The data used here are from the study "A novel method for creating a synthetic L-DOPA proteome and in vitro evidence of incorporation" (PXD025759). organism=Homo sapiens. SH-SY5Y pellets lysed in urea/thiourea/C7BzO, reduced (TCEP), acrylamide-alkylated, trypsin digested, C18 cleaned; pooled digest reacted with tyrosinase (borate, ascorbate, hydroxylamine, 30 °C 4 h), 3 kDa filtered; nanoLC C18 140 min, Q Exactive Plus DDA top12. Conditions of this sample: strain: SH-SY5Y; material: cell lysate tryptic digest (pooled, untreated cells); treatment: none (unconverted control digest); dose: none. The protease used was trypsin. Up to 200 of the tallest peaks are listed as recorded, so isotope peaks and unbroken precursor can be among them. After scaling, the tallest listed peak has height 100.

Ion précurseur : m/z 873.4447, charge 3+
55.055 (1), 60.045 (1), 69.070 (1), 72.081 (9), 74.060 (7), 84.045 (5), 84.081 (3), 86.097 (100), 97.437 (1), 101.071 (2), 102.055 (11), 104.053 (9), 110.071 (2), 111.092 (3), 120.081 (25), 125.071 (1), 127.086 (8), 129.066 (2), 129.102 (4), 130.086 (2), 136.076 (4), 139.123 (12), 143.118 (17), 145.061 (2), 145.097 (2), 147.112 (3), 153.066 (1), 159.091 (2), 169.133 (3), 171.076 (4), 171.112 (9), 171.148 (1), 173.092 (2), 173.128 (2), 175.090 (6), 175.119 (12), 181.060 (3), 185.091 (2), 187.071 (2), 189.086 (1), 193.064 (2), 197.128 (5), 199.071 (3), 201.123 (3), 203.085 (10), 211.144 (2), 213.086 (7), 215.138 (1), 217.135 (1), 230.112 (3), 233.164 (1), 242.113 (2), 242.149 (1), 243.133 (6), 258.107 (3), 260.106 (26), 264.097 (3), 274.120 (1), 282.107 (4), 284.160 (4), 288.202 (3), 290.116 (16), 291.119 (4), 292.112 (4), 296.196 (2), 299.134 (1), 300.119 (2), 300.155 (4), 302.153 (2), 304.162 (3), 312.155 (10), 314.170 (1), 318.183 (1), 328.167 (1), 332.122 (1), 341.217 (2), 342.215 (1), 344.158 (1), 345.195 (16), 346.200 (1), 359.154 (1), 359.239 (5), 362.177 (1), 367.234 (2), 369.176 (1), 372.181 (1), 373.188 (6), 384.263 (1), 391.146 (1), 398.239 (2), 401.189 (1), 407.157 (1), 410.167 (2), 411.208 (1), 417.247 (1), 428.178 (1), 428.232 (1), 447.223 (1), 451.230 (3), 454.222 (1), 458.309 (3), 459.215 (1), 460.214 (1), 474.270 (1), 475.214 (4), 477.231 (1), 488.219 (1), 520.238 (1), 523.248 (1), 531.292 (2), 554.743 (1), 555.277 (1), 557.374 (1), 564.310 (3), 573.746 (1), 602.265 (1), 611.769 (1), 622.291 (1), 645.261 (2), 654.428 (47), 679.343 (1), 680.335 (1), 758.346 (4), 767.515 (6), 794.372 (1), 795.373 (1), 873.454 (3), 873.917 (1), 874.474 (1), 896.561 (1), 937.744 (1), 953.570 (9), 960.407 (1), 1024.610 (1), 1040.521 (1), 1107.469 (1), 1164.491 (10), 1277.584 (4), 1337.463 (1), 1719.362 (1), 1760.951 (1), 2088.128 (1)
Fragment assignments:
y1+: 175.119
y2+: 288.202
y3+: 359.239
y4+: 458.309
y5+: 557.374
y6+: 654.428
y7+: 767.515
y7++: 384.263
y8+: 896.561
y9+: 953.570
y10+: 1024.610
b1+: 145.061
b5+: 645.261
b6+: 758.346
b8+: 960.407
b9+: 1107.469
b10+: 1164.491
b11+: 1277.584
y3-NH3+: 342.215
b2-H2O+: 274.120
b10-H2O++: 573.746
internal AG-CO: 101.071
internal AG: 129.066
internal GL-CO: 143.118
internal TA-CO: 145.097
internal PV-CO: 169.133
internal ST-H2O: 171.076
internal GL: 171.112
internal TA: 173.092
internal LS-CO: 173.128
internal GE: 187.071
internal ST: 189.086
internal PV: 197.128
internal LS: 201.123
internal IP: 211.144
internal EL-CO: 215.138
internal TAG: 230.112
internal EL: 243.133
internal AGE: 258.107
internal PVV: 296.196
internal GLE: 300.155
internal FGL: 318.183
internal TAGE: 359.154
internal PVVA: 367.234
internal SDFG: 407.157
internal FGLE: 447.223
S immonium: 60.045
V immonium: 72.081
T immonium: 74.060
E-H2O immonium: 84.045
L/I immonium: 86.097
E immonium: 102.055
H immonium: 110.071
F immonium: 120.081
Call: [+43.0058]-TFSHELSDFGLESTAGEIPVVAIR
P(correct): 55%
Neutral mass: 2617.312 Da